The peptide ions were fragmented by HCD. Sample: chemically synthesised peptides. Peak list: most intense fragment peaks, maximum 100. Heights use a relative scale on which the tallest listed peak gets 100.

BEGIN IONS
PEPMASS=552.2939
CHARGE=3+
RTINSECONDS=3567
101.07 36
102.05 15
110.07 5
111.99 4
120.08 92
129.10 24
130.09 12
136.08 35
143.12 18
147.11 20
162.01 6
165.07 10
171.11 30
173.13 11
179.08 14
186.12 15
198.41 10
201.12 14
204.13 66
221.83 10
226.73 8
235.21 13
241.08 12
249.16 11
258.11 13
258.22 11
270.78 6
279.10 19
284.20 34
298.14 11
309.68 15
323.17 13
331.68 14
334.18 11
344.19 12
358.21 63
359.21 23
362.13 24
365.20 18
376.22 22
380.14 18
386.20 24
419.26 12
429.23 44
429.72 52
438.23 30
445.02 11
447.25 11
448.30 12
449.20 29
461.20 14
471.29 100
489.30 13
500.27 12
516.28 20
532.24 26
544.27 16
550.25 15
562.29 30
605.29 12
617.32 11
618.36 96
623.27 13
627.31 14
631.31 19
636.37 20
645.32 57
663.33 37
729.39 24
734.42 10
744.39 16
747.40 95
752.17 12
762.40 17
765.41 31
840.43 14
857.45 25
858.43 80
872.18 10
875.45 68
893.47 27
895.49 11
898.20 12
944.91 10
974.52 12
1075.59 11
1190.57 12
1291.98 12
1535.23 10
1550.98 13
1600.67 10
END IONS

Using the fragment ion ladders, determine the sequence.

The neutral mass of the precursor (m/z 552.2939, 3+) is 1653.860 Da.

y ladder from the C-terminus, baseline water + proton = 19.018:
y1 147.11: +128.09 = K
y2 204.13: +57.02 = G
y4 376.22: +172.09 = a gap (could be A + T, in either order)
y5 489.30: +113.08 = L/I
y6 636.37: +147.07 = F
y7 765.41: +129.04 = E
y8 893.47: +128.06 = Q
Spacing between the final y ion and MH+: 761.40 = a gap, not read here

b-ion ladder, read starting at the N-terminus, from a single proton (1.007):
b2 171.11: +170.10 = a gap (could be A + V, or G + L/I, in either order)
b3 284.20: +113.09 = L/I
b4 447.25: +163.05 = Y
b5 562.29: +115.04 = D
b6 663.33: +101.04 = T
b7 762.40: +99.07 = V

These steps get as far as [170.10 Da]LYDTVQEFL[172.09 Da]GK, leaving the gaps open. L is written for L/I.

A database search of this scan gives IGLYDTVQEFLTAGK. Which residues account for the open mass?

IG accounts for the 170.10 gap (calc. 170.106).
TA accounts for the 172.09 gap (calc. 172.085).
Whole peptide: calculated 1653.861 Da, measured 1653.860.

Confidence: 0.99
Fragment assignments:
y5-H2O 471.29
y6-H2O 618.36
y7-H2O 747.40
imm. F 120.08
y8-H2O 875.45
y2 204.13
y4-H2O 358.21
b6-H2O 645.32
b6 663.33
imm. Q 101.07
imm. Y 136.08
b3 284.20
y7 765.41
y8-H2O 2+ 438.23
b5 562.29
b2 171.11
int. GLYD 449.20
y8 893.47
int. YDT-H2O 362.13
y1-H2O 129.10
y4 376.22
y6 636.37
y1 147.11
int. YD 279.10
a2 143.12
int. YDT 380.14
b7 762.40
b7-H2O 744.39
b5-H2O 544.27
imm. E 102.05
y2-H2O 186.12
y6-H2O 2+ 309.68
int. TV 201.12
int. QE 258.11
y5 489.30
y9-H2O 974.52
y1-NH3 130.09
a4 419.26
int. TV-CO 173.13
b4 447.25
int. GLY 334.18